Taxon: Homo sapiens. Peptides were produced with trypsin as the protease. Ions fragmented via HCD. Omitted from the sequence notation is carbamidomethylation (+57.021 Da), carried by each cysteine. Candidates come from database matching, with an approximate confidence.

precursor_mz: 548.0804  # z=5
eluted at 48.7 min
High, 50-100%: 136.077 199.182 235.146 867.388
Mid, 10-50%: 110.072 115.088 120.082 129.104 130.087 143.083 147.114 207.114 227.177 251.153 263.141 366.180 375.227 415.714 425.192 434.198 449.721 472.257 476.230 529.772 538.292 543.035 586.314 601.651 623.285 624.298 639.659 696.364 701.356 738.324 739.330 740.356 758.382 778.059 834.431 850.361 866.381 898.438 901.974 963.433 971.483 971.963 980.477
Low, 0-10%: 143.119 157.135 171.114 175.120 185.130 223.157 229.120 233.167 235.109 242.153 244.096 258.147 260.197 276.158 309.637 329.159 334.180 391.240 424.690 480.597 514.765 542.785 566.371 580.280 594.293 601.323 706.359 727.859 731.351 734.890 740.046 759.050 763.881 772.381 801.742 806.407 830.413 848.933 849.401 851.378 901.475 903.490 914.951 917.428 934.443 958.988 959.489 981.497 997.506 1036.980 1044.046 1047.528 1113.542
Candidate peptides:
1) VYAAGGMGLDLRPHNHLQHYDMLK (confidence 99%)
PTMs: none
Precursor mass error: +8.5 ppm
Intensity explained: 34%
Bond coverage: 14 of 23
Source protein: Kelch domain-containing protein 8A (KLHDC8A, Q8IYD2)
Observed mass: 2735.366 Da
Stretches of unproven order: V1-Y2, G8-L9, L11-H16, H19-D21
What each peak is: y1 at 147.114, y2 at 260.197, y3 at 391.240, y6 at 806.407, y7 at 934.443, y8 at 1047.528, y14 2+ at 901.475, y14 3+ at 601.323, y15 2+ at 958.988, y15 3+ at 639.659, y17 2+ at 1044.046, y17 3+ at 696.364, y18 3+ at 740.046, y19 3+ at 759.050, y20 3+ at 778.059, y21 3+ at 801.742, b2 at 263.141, b3 at 334.180, b17 2+ at 901.974, b17 3+ at 601.651, y1-H2O at 129.104, y1-NH3 at 130.087, y12-NH3 2+ at 758.382, b10-H2O at 917.428, b12-NH3 2+ at 594.293, a2 at 235.146, immonium H at 110.072, immonium Y at 136.077, y15 2+ isotope at 959.489